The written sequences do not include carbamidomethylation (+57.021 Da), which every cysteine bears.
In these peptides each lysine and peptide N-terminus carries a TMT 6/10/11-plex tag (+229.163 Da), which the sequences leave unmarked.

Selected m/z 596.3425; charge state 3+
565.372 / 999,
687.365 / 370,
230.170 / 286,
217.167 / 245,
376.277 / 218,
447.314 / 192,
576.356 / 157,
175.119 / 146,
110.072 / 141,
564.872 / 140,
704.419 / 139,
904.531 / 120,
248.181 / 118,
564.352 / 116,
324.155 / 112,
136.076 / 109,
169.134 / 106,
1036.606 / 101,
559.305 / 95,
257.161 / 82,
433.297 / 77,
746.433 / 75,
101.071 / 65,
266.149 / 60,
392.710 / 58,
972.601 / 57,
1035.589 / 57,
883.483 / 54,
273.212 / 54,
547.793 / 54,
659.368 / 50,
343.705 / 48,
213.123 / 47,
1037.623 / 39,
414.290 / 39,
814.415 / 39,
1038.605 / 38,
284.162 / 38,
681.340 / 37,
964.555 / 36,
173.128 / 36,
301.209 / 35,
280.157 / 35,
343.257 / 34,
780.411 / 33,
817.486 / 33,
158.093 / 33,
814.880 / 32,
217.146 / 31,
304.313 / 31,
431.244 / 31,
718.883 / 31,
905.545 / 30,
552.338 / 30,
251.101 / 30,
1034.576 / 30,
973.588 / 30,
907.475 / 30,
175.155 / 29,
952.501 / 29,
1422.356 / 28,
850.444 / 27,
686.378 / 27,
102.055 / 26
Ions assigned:
y1	376.277
y2	447.314
y3	576.356
y4	704.419
y6	904.531
b3	431.244
b4	559.305
b5	687.365
b7	883.483
y4-H2O++	343.705
b8-H2O	952.501
a5	659.368
int PVS-H2O	266.149
int PVS	284.162
imm(Q)	101.071
imm(E)	102.055
cleaved tag	230.170
Interpretation: GSGQQPVSLQEAK
Confidence in the match: high, 99%
Precursor mass error: +3.7 ppm | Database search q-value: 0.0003 | Taxon: Rattus norvegicus | Neutral mass: 1786.006 Da

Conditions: The sample derives from Rattus norvegicus. Conditions of this sample: material: adenohypophysis; multiplexed conditions: negative control and GnRH (gonadorelin) treated. Proteolytic enzyme: trypsin. Recorded with HCD fragmentation (instrument: Q Exactive HF).